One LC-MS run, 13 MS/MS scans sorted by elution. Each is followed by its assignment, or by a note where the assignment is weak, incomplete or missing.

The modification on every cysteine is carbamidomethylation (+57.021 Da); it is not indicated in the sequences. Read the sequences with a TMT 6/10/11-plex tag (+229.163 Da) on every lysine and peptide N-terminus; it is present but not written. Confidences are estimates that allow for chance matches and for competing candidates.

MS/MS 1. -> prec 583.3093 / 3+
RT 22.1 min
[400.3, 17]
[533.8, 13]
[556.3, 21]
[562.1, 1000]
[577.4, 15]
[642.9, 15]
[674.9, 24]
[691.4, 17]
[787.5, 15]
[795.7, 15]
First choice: DRPAM(ox)QLYQPGAR 90%
Precursor error: +1.3 ppm
Taxon: Homo sapiens
What each peak is:
y6	691.4
b9^2	674.9

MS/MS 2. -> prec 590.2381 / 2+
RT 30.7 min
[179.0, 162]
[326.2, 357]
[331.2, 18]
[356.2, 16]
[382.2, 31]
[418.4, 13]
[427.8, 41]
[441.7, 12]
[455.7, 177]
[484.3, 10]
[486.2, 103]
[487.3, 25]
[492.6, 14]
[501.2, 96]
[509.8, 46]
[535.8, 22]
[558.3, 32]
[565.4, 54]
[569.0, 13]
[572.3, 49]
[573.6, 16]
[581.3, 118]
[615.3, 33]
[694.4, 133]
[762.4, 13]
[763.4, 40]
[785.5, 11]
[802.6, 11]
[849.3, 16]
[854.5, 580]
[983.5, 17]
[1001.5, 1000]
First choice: TSM(ox)ECFC 99%
Precursor error: +0.6 ppm
Taxon: Homo sapiens
What each peak is:
y1	179.0
y2	326.2
y3	486.2
y4	615.3
b2	418.4
b3	565.4
b4	694.4
b5	854.5
b6	1001.5
b6-18	983.5
precursor-18^2	581.3
y3 13C	487.3

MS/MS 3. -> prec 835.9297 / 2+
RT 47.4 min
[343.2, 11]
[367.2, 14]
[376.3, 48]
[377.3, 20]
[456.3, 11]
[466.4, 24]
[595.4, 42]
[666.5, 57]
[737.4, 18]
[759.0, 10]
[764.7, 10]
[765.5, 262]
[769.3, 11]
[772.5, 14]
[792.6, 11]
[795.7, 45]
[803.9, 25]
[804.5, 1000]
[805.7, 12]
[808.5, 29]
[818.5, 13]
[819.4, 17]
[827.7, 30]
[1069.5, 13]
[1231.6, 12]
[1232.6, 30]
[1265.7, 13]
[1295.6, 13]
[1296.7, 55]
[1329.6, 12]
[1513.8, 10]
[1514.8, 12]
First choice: LLM(ox)NSCSEDK 90%
Precursor error: +1.6 ppm
Taxon: Homo sapiens
What each peak is:
y1	376.3
b5	804.5
b9	1295.6
b5 13C	805.7

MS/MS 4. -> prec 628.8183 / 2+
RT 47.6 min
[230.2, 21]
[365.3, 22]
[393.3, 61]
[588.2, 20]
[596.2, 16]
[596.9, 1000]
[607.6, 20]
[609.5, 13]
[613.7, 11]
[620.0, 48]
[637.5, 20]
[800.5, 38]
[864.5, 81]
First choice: YPFPM(ox)SNR 90%
Precursor error: -0.1 ppm
Taxon: Homo sapiens
What each peak is:
y7	864.5
b1	393.3
b3	637.5
a1	365.3
a3	609.5
precursor-18^2	620.0

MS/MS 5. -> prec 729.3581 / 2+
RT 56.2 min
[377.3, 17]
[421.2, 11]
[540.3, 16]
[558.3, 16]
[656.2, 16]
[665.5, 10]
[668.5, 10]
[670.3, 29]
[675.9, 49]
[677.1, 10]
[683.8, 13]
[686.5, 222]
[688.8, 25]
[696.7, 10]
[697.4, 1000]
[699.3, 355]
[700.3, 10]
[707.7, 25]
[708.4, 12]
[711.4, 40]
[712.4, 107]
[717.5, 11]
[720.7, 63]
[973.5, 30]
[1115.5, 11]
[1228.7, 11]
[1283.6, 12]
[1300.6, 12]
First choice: LNNCLEM(ox)YR 90%
Precursor error: +0.7 ppm
Taxon: Homo sapiens
What each peak is:
b6	973.5
b8	1283.6
precursor-18^2	720.7

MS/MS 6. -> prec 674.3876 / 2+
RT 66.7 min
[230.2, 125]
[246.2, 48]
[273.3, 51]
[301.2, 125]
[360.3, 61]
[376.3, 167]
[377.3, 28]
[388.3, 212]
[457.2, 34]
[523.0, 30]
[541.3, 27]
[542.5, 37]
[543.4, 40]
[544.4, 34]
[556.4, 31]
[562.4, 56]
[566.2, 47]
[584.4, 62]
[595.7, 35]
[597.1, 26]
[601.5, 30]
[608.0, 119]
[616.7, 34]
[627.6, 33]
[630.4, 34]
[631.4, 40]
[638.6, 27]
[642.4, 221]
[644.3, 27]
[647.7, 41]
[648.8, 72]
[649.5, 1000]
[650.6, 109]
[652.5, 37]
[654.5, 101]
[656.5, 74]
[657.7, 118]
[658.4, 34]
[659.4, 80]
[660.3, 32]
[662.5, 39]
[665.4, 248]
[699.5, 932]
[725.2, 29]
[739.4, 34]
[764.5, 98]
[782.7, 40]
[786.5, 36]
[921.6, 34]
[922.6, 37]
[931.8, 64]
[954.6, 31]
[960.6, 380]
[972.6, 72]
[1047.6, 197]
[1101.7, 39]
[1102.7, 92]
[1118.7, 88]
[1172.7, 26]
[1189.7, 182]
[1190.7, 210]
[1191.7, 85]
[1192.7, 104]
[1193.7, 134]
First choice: ASPVDSWK 99%
Precursor error: +0.5 ppm
Taxon: Homo sapiens
What each peak is:
y1	376.3
y2	562.4
y3	649.5
y4	764.5
y6	960.6
y7	1047.6
b1	301.2
b2	388.3
b4	584.4
b5	699.5
b6	786.5
b7	972.6
y3-18	631.4
b7-18	954.6
a1	273.3
a2	360.3
a4	556.4
precursor-18^2	665.4
y1 13C	377.3
y3 13C	650.6

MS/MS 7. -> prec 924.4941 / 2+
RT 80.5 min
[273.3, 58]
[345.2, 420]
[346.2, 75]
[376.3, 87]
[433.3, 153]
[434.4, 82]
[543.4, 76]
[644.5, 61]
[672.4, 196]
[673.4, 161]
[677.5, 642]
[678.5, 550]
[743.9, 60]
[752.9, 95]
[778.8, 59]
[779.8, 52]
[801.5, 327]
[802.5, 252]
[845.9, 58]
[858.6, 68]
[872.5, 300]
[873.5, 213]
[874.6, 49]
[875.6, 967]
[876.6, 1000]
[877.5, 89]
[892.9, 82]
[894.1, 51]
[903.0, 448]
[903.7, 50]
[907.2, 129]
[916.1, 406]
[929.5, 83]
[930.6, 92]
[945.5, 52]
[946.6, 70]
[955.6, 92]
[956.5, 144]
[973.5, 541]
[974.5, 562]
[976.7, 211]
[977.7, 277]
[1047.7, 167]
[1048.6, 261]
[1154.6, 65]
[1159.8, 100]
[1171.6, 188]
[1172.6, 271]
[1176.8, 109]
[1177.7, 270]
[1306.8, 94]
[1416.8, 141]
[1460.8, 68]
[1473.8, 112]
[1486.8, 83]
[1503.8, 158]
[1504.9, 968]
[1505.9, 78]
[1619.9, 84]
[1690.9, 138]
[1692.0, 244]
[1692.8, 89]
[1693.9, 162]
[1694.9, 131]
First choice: DPTEEATPTPFGK 99%
Precursor error: +1.0 ppm
Taxon: Homo sapiens
What each peak is:
y1	376.3
y2	433.3
y4	677.5
y6	875.6
y7	976.7
y8	1047.7
y9	1176.8
y12	1503.8
b1	345.2
b3	543.4
b4	672.4
b5	801.5
b6	872.5
b7	973.5
b9	1171.6
y6-17	858.6
y12-17	1486.8
b7-18	955.6
b9-17	1154.6
a7	945.5
b6 13C	873.5

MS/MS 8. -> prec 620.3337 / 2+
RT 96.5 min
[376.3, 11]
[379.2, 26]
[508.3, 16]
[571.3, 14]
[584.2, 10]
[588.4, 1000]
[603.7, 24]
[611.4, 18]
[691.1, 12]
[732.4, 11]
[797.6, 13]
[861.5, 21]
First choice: M(ox)ILEEFGR 90%
Precursor error: -0.3 ppm
What each peak is:
y3	379.2
b5	861.5

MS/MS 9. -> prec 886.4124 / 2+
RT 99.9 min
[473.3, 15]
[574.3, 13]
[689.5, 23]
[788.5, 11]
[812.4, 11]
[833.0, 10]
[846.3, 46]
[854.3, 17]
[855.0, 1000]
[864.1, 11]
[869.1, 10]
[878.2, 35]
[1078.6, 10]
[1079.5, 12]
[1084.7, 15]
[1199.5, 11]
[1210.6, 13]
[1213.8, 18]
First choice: NTEMCNVM(ox)MQLR 30%; else NTEMCNVMM(ox)QLR 25%; else other 45%
The peaks do not settle the modification site.
What each peak is, assuming the first: none

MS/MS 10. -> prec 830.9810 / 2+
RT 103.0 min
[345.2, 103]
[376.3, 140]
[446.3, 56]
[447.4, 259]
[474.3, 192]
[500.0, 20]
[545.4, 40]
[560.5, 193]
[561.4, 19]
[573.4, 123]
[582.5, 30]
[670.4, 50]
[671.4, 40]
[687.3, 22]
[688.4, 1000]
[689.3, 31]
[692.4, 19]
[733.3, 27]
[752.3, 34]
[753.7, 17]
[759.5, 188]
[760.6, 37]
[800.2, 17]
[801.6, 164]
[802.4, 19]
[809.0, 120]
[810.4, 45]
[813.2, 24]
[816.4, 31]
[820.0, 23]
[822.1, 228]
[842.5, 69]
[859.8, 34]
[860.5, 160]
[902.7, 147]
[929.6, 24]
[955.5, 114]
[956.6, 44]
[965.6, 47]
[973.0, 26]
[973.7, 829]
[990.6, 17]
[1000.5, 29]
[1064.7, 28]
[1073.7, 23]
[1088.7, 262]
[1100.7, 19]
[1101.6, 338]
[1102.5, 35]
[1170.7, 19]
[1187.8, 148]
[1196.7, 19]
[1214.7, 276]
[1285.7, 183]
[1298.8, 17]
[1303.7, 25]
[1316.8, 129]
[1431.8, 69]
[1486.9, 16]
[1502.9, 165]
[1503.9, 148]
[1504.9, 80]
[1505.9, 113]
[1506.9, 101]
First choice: DEVDATLQIAK 99%
Precursor error: +1.5 ppm
Taxon: Homo sapiens
What each peak is:
y1	376.3
y2	447.4
y3	560.5
y5	801.6
y6	902.7
y7	973.7
y8	1088.7
y9	1187.8
y10	1316.8
b1	345.2
b2	474.3
b3	573.4
b4	688.4
b5	759.5
b6	860.5
b8	1101.6
b9	1214.7
b10	1285.7
y10-18	1298.8
b6-18	842.5
b7-18	955.5
b9-18	1196.7
a2	446.3
a3	545.4
a8	1073.7
precursor-18^2	822.1
y3 13C	561.4
b4 13C	689.3
b5 13C	760.6
y5 13C	802.4
b8 13C	1102.5

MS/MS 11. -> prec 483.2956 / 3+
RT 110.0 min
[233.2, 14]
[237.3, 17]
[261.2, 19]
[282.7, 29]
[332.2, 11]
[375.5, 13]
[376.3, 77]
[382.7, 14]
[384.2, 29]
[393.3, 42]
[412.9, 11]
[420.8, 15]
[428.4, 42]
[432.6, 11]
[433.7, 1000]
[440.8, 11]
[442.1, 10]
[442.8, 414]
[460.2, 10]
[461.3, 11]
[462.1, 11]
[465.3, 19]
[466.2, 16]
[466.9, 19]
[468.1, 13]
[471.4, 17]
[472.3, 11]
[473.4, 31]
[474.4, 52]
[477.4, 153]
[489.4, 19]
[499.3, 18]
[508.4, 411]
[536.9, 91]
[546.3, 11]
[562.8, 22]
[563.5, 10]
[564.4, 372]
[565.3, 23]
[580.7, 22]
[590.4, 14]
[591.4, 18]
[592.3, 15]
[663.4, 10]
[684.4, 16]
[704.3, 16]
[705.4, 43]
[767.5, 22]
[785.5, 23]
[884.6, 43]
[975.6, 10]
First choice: GGVGIATVMGK 99%
Precursor error: +1.1 ppm
Taxon: Homo sapiens
What each peak is:
y1	376.3
y3	564.4
y3^2	282.7
b7	785.5
b7^2	393.3
b8	884.6
b8^2	442.8
b9^2	508.4
b10^2	536.9
b7-18	767.5
b7-18^2	384.2
b8-18^2	433.7
precursor-18^3	477.4
y3 13C	565.3

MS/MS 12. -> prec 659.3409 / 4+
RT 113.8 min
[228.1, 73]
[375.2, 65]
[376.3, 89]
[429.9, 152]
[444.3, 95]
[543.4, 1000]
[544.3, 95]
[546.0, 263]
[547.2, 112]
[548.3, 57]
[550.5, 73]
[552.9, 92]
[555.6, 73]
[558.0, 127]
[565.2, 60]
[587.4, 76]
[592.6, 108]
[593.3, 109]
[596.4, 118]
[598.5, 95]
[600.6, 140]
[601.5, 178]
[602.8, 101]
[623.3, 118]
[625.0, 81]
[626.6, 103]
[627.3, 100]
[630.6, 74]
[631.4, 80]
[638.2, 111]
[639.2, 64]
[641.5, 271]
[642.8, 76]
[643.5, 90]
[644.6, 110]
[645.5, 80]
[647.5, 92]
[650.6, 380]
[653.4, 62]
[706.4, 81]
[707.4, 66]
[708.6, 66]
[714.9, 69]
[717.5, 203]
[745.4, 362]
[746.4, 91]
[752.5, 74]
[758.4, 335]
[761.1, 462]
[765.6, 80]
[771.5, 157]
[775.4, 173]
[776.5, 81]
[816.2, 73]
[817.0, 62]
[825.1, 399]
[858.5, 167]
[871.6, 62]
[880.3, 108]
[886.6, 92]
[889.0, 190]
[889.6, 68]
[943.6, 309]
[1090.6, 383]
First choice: DVPGFLQQSQNSGPGQPAVWHR 99%
Precursor error: +1.6 ppm
Taxon: Homo sapiens
What each peak is:
y10^2	552.9
y11^2	596.4
y12^2	653.4
y13^2	717.5
y14^2	761.1
y15^2	825.1
y15^3	550.5
y16^2	889.0
y16^3	593.3
b2	444.3
b4	598.5
b5	745.4
b6	858.5
b15^2	871.6
b5 13C	746.4

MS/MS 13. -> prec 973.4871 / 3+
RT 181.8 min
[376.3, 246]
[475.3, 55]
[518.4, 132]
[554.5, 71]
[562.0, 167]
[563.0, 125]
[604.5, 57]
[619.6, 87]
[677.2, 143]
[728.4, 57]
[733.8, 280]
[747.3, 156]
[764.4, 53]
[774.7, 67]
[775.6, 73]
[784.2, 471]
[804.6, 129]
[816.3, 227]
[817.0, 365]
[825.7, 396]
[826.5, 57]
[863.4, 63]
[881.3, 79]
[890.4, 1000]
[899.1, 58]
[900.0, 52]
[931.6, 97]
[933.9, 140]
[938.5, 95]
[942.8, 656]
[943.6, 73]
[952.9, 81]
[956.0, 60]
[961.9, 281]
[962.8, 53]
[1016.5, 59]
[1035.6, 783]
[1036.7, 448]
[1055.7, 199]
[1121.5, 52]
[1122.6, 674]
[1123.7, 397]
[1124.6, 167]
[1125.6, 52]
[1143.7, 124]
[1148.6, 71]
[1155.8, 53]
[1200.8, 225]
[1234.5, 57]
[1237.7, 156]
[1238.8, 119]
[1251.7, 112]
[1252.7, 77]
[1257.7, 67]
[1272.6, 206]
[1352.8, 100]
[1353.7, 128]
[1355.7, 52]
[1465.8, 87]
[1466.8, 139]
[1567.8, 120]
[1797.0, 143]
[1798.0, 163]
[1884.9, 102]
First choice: CIVEETYIDLTTESPSSCEVK 99%
Precursor error: +1.8 ppm
Taxon: Homo sapiens
What each peak is:
y1	376.3
y3	604.5
y4	764.4
y6	938.5
y7	1035.6
y7^2	518.4
y8	1122.6
y8^2	562.0
y9	1251.7
y10^2	677.2
b8	1237.7
b8^2	619.6
b10	1465.8
b10^2	733.8
b13	1797.0
b13^2	899.1
b14^2	942.8
b20^2	1272.6
b12-18^2	825.7
b13-18^2	890.4
y12^2 or b11^2	784.2
y10 or b9	1352.8
y7 13C	1036.7
y8 13C	1123.7
b8 13C	1238.8
y9 13C	1252.7
b13 13C	1798.0

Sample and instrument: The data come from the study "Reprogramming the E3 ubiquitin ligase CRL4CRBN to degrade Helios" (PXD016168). The sample under study is from Homo sapiens. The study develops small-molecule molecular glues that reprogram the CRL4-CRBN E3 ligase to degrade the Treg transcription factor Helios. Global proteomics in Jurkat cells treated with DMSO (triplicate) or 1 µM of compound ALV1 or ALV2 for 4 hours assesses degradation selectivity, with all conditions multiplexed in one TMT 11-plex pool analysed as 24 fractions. Sample conditions: run type: fraction series; strain: Jurkat; material: cells; health: T-cell acute lymphoblastic leukemia cell line; time: 4 hours; tmt channels: vehicle (DMSO) x3, ALV1 1 µM, ALV2 1 µM; fraction: 15. Enzymatic digestion was performed using trypsin. Mass spectrometer: Orbitrap Fusion Lumos. Fragmentation method: CID. Fragment m/z values are accurate only to about 0.5.